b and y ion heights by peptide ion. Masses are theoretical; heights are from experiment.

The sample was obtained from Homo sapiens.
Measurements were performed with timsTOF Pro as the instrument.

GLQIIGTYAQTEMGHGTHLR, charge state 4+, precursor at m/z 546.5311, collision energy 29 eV
288.203  95 y2, 389.209  78 y7^2, 412.255  84 b4, 425.262  63 y3, 526.310  77 y4, 569.775  100 y10^2
582.361  35 b6, 583.331  73 y5, 633.804  98 y11^2, 669.323  84 y12^2, 683.409  88 b7, 720.390  69 y6
777.411  35 y7, 846.472  62 b8, 886.431  61 y16^2, 908.452  25 y8, 1266.601  65 y11

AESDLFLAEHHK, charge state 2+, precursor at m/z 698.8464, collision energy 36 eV
284.172  73 y2, 403.146  68 b4, 421.231  71 y3, 516.230  84 b5, 550.273  85 y4, 621.310  99 y5
663.298  54 b6, 734.394  50 y6, 776.383  47 b7, 847.420  54 b8, 881.463  100 y7, 994.547  51 y8
1109.574  42 y9, 1196.606  41 y10

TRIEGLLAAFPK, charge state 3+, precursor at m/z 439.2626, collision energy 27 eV
244.166  48 y2, 258.156  52 b2, 371.240  58 b3, 391.234  60 y3, 462.271  47 y4, 463.277  42 b9^2
473.274  43 y9^2, 500.283  34 b4, 533.308  38 y5, 557.304  67 b5, 646.392  80 y6, 670.388  100 b6
759.476  41 y7, 783.472  56 b7, 816.498  17 y8

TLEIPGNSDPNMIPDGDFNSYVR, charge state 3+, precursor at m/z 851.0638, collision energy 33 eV
344.182  85 b3, 457.266  52 b4, 585.265  65 y10^2, 638.326  41 y5, 764.348  47 y13^2, 785.394  26 y6
812.415  55 b8, 812.875  100 y14^2, 927.442  39 b9, 957.442  6 y8, 970.926  37 y17^2, 1024.495  56 b10
1047.963  53 y19^2, 1072.469  32 y9, 1138.537  41 b11, 1169.522  56 y10, 1269.578  17 b12, 1282.606  27 y11
1382.662  39 b13

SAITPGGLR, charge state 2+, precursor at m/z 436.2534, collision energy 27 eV
288.203  19 y2, 345.224  28 y3, 373.208  37 b4, 402.246  36 y4, 499.299  73 y5, 584.304  32 b7
600.346  100 y6, 713.430  27 y7

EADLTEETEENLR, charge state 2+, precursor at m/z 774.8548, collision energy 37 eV
402.246  70 y3, 429.198  61 b4, 659.288  50 b6, 660.331  83 y5, 761.379  100 y6, 890.421  55 y7
1019.464  53 y8, 1120.512  69 y9

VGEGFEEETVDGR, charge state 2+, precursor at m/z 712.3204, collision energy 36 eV
232.140  40 y2, 347.167  67 y3, 446.236  39 y4, 490.230  27 b5, 547.283  75 y5, 619.272  27 b6
676.326  30 y6, 805.369  100 y7, 934.411  75 y8, 1081.480  36 y9, 1138.501  50 y10, 1267.544  58 y11
1324.565  30 y12

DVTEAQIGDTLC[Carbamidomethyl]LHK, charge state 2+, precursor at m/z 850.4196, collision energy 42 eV
284.172  38 y2, 316.150  23 b3, 445.193  38 b4, 516.230  41 b5, 557.286  40 y4, 644.289  33 b6
670.370  100 y5, 757.373  33 b7, 771.418  48 y6, 886.445  71 y7, 943.467  65 y8, 1056.551  64 y9
1184.609  39 y10, 1255.646  28 y11, 1485.737  22 y13